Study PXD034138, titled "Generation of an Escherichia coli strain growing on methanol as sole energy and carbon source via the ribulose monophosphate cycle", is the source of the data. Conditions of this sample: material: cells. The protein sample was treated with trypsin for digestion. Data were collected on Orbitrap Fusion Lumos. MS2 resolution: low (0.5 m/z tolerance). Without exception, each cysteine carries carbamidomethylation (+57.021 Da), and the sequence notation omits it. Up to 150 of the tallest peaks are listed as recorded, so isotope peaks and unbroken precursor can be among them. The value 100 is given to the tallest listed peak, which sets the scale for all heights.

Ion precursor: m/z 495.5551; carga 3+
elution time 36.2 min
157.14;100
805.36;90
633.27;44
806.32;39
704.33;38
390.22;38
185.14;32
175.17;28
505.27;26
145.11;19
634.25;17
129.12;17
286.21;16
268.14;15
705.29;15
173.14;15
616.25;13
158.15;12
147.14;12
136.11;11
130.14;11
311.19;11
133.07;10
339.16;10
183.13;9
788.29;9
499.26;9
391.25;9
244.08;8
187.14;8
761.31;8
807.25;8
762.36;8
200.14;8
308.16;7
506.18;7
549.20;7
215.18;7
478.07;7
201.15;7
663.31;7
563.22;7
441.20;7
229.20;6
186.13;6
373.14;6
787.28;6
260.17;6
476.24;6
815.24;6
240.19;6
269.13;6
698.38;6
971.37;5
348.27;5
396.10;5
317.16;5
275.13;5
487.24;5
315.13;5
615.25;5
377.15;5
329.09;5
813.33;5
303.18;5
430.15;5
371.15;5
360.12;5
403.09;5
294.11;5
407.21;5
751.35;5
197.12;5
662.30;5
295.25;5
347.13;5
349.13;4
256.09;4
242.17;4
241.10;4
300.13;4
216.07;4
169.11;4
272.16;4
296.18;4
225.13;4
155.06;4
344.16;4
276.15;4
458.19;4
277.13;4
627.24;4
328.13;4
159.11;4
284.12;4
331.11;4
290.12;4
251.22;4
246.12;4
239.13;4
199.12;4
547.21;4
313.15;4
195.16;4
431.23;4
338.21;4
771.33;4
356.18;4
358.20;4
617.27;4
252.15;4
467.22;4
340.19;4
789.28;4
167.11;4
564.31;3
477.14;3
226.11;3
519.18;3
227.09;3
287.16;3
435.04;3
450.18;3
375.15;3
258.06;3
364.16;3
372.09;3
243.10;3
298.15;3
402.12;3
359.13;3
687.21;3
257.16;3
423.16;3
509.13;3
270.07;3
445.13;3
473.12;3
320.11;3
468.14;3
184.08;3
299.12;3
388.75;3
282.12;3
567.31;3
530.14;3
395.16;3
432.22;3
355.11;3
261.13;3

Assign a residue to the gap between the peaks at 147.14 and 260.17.
The spacing of 113.03 matches leucine or isoleucine (L/I), whose residue mass is 113.08.

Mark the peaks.
147.14  y1
260.17  y2
663.31  y5
505.27  y8++
200.14  b2
347.13  b3
476.24  b4
547.21  b5
662.30  b6
129.12  y1-H2O
183.13  b2-NH3

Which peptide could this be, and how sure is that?
KAFEADCNCELK
Estimated probability: 0.99

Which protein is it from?
Thiamine-binding periplasmic protein (thiB, P31550), residues 42 to 53.

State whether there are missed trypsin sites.
1 skipped, after K1.